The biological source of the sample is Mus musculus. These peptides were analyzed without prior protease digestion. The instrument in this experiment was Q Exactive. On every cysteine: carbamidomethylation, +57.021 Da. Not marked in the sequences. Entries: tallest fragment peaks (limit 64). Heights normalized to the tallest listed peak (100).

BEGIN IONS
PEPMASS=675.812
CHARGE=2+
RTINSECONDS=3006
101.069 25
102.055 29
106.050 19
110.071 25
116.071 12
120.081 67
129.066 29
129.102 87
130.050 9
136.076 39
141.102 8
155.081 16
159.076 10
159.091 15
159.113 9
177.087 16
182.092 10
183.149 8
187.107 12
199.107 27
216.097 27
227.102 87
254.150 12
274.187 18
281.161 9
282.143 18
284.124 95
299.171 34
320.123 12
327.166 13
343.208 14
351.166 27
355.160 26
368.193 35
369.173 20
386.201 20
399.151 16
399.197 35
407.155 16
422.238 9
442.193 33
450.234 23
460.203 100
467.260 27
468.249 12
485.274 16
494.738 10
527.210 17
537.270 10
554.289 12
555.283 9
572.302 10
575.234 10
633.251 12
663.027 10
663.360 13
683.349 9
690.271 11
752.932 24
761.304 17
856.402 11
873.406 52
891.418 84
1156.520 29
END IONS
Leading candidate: QAVSVSFGDPEGAS 80%; QAVSVSFGDPEGSA 15%
The evidence is split between these peptides.
Peak assignments under the best match:
  460.203 y5
  284.124 PEG internal
  227.102 PE internal
  891.418 b9
  120.081 imm. F
  873.406 b9-H2O
  368.193 b4-H2O
  299.171 b3
  442.193 y5-H2O
  1156.520 b12-H2O
  129.066 GA internal
  102.055 imm. E
  199.107 PE-CO internal
  467.260 b5-H2O
  216.097 y3-H2O
  355.160 PEGA internal
  101.069 a1
  386.201 b4
  369.173 b4-NH3
  106.050 y1
  282.143 b3-NH3
  761.304 y8-H2O
  485.274 b5
  177.087 y2
  407.155 SFGD internal
  399.151 GDPE internal
  187.107 VS internal
  554.289 b6-H2O
  320.123 FGD internal
  468.249 b5-NH3
  572.302 b6
  182.092 b2-H2O
  575.234 y6
  159.076 y2-H2O
  159.113 VS-CO internal
  555.283 b6-NH3
  281.161 b3-H2O